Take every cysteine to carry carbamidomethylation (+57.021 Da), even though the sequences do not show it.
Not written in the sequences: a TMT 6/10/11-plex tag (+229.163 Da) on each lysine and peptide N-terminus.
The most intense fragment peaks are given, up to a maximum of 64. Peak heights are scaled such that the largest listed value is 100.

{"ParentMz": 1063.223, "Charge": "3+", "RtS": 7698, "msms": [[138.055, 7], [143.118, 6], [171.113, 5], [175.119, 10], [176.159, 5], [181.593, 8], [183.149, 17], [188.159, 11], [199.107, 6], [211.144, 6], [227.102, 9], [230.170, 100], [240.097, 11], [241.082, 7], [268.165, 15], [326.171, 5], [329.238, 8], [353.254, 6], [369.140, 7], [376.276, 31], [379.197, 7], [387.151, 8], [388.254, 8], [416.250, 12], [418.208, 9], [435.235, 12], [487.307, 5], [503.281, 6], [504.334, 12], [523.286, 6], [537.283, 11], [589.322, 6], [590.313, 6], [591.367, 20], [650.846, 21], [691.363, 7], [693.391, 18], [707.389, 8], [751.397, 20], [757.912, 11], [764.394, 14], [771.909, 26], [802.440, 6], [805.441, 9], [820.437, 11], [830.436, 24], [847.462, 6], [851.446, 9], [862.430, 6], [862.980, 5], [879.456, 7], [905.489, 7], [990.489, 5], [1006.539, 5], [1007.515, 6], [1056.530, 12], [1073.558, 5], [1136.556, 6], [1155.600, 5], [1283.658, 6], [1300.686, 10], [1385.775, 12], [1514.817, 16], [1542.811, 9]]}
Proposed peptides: {"WSSTRPEVAGIEPLGLEEQQCSQK": 0.99}
Chemical formula: C132[13C]8H225N35[15N]2O45S
Calculated monoisotopic mass: 3186.6385 Da
Intensity explained: 72%
Bonds covered: 18 of 23
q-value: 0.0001
Precursor neutral mass: 3186.647 Da
Order not fixed by the main ion series: P6-E7, V8-G10, L14-G15, L16-E17
Fragment ions:
- int. VA-CO, 143.118
- int. VA, 171.113
- int. PL-CO, 183.149
- int. PE-CO, 199.107
- int. PL, 211.144
- int. PE, 227.102
- intact tag, 230.170
- int. PLG, 268.165
- int. PEV, 326.171
- int. EEQ-H2O, 369.140
- y1, 376.276
- int. EEQ, 387.151
- a1, 388.254
- b1, 416.250
- y2-NH3, 487.307
- b2, 503.281
- y2, 504.334
- b7++, 537.283
- b3, 590.313
- y3, 591.367
- b10++, 650.846
- b4, 691.363
- b11++, 707.389
- y4, 751.397
- b12++, 771.909
- b13++, 820.437
- b5-NH3, 830.436
- b5, 847.462
- y5-NH3, 862.430
- y5, 879.456
- b15++, 905.489
- y6-NH3, 990.489
- y6, 1007.515
- b7-NH3, 1056.530
- b7, 1073.558
- y7, 1136.556
- b8-NH3, 1155.600
- b10-NH3, 1283.658
- b10, 1300.686
- a12, 1514.817
- b12, 1542.811

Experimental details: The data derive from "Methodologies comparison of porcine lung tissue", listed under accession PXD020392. The sample derives from Sus scrofa domesticus. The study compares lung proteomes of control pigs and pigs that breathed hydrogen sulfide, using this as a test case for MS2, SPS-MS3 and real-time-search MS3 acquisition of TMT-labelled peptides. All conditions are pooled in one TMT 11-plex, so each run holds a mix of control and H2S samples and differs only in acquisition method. Sample conditions: material: lung tissue; tmt mix: control and hydrogen sulfide inhalation lung samples; fraction: fraction 4. The sample was digested using trypsin. Which instrument and fragmentation? Orbitrap Fusion Lumos and HCD.